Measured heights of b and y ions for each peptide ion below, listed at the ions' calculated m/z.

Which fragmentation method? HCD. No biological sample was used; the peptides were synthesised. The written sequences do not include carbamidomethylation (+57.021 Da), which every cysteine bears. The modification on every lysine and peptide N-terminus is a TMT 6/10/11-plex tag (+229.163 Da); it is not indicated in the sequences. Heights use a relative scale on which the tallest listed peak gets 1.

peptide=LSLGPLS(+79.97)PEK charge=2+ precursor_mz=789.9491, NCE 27
343.254   0.140 b1 / 376.276   0.230 y1 / 430.286   0.110 b2 /
543.370   0.180 b3 / 600.392   0.160 b4 / 602.371   1.000 y3 /
769.369   0.050 y4 / 810.529   0.060 b6 / 979.506   0.050 y6 /
1036.528   0.070 y7 / 1203.622   0.040 b9

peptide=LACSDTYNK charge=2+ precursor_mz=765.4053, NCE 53
343.254   1.000 b1 / 376.276   0.220 y1 / 414.291   0.360 b2 /
490.319   0.110 y2 / 574.322   0.110 b3 / 653.382   0.020 y3 /
661.354   0.030 b4 / 754.430   0.020 y4 / 776.381   0.190 b5 /
877.429   0.010 b6

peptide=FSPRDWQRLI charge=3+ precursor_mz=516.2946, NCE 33
132.102   0.110 y1 / 245.186   0.100 y2 / 359.216   0.200 b4++ /
377.239   0.110 b1 / 401.287   0.110 y3 / 416.729   1.000 b5++ /
464.271   0.460 b2 / 509.769   0.160 b6++ / 529.346   0.220 y4 /
542.307   0.110 y8++ / 573.798   0.230 b7++ / 585.823   0.090 y9++ /
715.425   0.490 y5 / 830.452   0.190 y6

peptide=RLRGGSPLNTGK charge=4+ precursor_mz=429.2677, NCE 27
267.676   0.170 y3++ / 286.182   0.130 b6+++ / 318.533   0.380 b7+++ /
356.228   0.320 b8+++ / 376.276   0.390 y1 / 394.242   0.640 b9+++ /
427.924   0.130 b10+++ / 428.769   0.510 b6++ / 429.766   0.460 y6++ /
433.297   1.000 y2 / 477.296   0.080 b7++ / 533.838   0.930 b8++ /
534.345   0.810 y3 / 590.859   0.930 b9++ / 648.388   0.180 y4